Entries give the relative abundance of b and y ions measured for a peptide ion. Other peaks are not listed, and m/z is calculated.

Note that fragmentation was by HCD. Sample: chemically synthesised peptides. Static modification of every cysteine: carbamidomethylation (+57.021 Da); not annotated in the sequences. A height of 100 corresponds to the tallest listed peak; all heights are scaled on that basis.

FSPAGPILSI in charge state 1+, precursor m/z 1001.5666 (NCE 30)
219.134 6 y2
332.218 15 y3
403.198 8 b4
460.219 13 b5
542.355 46 y5
557.272 9 b6
599.376 25 y6
670.356 30 b7
767.466 100 y8
783.440 30 b8
870.472 7 b9

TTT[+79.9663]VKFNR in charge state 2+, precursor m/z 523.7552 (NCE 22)
175.119 7 y1
203.103 28 b2
384.117 39 b3
422.707 53 y6²⁺
436.230 44 y3
473.231 16 y7²⁺
483.185 20 b4
564.325 100 y4
611.280 11 b5
663.394 83 y5
844.408 25 y6
872.391 8 b7

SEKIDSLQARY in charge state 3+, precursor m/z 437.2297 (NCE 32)
182.081 24 y1
217.082 11 b2
338.182 8 y2
409.219 60 y3
458.261 2 b4
537.278 87 y4
573.288 4 b5
650.362 18 y5
660.320 16 b6
737.394 56 y6
773.404 3 b7
852.421 100 y7

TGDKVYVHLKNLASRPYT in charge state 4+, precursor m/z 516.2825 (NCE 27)
120.066 35 y1
159.076 6 b2
274.103 3 b3
380.182 6 y3
404.222 3 y7²⁺
433.910 9 y11³⁺
450.732 12 b8²⁺
456.926 18 b12³⁺
480.605 15 b13³⁺
501.267 12 b5
507.274 12 b9²⁺
536.283 6 y4
561.649 9 b15³⁺
571.322 9 b10²⁺
581.833 6 y10²⁺
594.000 3 b16³⁺
623.315 100 y5
628.343 9 b11²⁺
635.351 9 y16³⁺
648.355 32 b17³⁺
650.362 21 y11²⁺
654.358 15 y17³⁺
664.330 12 b6
684.885 6 b12²⁺
694.352 35 y6
763.398 9 b7
781.428 6 y13²⁺
807.436 3 y7

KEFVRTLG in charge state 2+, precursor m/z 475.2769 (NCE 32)
189.123 1 y2
258.145 4 b2
405.213 1 b3
437.761 2 b7²⁺
446.272 7 y4
504.282 2 b4
545.341 13 y5
692.409 86 y6
821.452 100 y7